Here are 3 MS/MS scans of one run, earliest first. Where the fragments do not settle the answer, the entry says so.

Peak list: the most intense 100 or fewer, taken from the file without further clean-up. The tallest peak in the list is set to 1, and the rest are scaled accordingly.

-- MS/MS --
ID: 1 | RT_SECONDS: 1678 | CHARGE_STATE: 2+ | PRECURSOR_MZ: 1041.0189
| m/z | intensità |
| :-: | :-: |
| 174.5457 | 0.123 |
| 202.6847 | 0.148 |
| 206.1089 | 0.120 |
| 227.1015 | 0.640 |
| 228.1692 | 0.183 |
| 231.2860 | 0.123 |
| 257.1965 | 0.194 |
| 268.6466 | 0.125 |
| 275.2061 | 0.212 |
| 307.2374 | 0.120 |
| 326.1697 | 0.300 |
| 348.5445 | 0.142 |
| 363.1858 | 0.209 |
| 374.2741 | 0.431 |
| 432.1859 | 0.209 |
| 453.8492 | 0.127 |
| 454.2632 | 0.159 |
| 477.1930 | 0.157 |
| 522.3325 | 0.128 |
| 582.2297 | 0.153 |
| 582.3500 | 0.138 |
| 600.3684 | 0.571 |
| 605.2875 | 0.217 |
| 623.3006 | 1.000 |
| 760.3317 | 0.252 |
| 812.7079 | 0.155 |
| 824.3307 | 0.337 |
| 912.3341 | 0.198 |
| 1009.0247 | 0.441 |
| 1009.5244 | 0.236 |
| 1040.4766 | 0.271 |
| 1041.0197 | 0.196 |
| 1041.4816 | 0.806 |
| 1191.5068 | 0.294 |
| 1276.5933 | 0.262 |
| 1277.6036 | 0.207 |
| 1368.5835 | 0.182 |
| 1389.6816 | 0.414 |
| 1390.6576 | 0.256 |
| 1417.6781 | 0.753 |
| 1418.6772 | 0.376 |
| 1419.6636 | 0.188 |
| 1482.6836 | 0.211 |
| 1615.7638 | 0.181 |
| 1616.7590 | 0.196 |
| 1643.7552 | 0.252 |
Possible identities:
#1 M[+15.9949]RYDNQPYGNILPEVKK	90%
Molecular formula: C92H145N25O28S; Calculated monoisotopic mass: 2080.0412 Da; Precursor mass error: -8.6 ppm; Share of listed intensity explained: 37%; Source protein: Peptidase subfamily M16B-like protein (Fjoh_1544, A5FJP4); Protein's organism: Flavobacterium johnsoniae
Assigned peaks: 1417.6781: b12-CH4SO+, 600.3684: y5+, 1009.0247: precursor-CH4SO++, 374.2741: y3+, 1418.6772: b12-CH4SO+ isotope, 824.3307: b6+, 1191.5068: b10-CH4SO+, 760.3317: b6-CH4SO+, 1009.5244: precursor-CH4SO++ isotope, 275.2061: y2+, 1041.0197: precursor++, 257.1965: y2-H2O+, 1368.5835: b11+, 582.2297: b4+

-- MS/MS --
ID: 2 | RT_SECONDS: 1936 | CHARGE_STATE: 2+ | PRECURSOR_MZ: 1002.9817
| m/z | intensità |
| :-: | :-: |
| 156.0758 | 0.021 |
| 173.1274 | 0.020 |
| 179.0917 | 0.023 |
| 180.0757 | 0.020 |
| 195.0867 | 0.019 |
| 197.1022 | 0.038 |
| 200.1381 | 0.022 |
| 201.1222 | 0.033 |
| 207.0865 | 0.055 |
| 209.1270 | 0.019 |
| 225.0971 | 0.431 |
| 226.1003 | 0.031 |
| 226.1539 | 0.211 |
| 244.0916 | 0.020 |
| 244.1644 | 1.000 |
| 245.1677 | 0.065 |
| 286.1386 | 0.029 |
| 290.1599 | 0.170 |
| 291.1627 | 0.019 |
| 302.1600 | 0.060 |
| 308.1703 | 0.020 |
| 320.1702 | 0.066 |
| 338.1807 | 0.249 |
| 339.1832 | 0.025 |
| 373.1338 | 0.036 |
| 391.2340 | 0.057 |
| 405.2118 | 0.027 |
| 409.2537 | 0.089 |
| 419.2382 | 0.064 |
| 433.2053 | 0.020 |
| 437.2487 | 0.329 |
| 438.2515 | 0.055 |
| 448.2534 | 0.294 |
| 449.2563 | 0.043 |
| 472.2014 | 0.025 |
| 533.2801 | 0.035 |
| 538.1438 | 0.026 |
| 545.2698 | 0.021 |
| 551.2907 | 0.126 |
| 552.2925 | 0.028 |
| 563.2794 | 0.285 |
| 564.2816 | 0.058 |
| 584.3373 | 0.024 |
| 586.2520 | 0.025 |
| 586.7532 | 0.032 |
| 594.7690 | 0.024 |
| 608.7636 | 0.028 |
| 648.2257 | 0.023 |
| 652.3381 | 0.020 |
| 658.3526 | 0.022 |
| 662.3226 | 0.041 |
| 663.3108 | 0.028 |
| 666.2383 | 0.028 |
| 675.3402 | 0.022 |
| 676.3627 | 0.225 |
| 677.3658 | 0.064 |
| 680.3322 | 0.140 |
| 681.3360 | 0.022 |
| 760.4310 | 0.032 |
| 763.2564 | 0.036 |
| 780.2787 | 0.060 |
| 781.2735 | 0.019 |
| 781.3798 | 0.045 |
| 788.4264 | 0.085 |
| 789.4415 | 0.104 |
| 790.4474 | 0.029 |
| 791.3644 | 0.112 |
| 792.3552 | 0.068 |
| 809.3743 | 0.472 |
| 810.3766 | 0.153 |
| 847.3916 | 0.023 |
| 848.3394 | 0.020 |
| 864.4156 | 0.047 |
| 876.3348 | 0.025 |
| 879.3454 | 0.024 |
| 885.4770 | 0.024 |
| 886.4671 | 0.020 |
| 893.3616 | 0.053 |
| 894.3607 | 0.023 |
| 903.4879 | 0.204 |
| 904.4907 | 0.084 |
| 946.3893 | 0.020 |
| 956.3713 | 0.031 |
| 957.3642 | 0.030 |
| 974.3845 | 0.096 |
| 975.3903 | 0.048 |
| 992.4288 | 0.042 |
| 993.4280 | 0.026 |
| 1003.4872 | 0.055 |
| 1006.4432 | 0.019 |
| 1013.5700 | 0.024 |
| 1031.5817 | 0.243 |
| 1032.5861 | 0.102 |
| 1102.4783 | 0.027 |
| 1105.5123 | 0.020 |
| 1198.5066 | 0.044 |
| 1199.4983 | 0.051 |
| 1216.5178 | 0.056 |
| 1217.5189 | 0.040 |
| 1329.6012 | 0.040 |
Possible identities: unknown

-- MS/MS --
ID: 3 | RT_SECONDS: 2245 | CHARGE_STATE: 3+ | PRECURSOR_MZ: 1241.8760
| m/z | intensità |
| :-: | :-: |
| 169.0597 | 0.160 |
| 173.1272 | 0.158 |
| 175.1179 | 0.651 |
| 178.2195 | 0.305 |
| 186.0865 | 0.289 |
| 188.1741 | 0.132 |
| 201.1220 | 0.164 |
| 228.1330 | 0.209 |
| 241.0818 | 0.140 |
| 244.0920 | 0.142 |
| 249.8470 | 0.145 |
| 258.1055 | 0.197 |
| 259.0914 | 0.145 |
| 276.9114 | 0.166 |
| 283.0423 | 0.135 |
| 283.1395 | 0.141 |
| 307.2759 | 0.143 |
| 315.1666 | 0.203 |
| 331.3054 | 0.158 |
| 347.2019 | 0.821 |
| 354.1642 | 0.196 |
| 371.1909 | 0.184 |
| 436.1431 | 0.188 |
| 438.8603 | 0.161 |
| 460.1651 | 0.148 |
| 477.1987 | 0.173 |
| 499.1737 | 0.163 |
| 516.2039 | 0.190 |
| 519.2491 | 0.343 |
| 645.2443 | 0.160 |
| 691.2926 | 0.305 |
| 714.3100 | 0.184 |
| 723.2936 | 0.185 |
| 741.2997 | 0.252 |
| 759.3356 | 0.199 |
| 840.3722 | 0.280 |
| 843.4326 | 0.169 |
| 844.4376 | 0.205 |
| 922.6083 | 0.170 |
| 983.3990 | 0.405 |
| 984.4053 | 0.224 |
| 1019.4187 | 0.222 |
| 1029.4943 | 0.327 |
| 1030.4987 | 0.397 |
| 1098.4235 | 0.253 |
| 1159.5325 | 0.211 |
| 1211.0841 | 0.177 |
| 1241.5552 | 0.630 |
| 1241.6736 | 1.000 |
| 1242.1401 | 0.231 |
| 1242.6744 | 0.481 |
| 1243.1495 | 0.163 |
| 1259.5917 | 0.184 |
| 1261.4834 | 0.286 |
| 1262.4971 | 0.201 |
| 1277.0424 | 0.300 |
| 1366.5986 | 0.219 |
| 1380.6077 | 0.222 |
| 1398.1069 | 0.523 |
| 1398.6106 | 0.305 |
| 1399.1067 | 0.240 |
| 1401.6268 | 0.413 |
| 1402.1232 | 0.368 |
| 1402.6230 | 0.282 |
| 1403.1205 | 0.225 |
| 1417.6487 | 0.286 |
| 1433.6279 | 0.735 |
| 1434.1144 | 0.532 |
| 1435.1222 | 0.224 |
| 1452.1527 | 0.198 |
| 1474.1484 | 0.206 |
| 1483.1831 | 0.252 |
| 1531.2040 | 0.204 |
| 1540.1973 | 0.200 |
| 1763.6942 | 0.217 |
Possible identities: no confident match

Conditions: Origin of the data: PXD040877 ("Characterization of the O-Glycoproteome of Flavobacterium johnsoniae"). Biological source: Flavobacterium johnsoniae UW101. The study characterises the O-glycoproteome of the gliding Bacteroidota bacterium Flavobacterium johnsoniae, identifying glycosylation sites and the major glycan structure. Cells were fractionated into membrane (cell envelope), soluble and culture fluid fractions. Each fraction was separated by SDS-PAGE into 12 bands and analysed. Recorded for this sample: strain: UW101; material: soluble fraction; extract: SDS-PAGE gel bands, trypsin digest. Protease for the digest: trypsin. Measured on Orbitrap Fusion Lumos.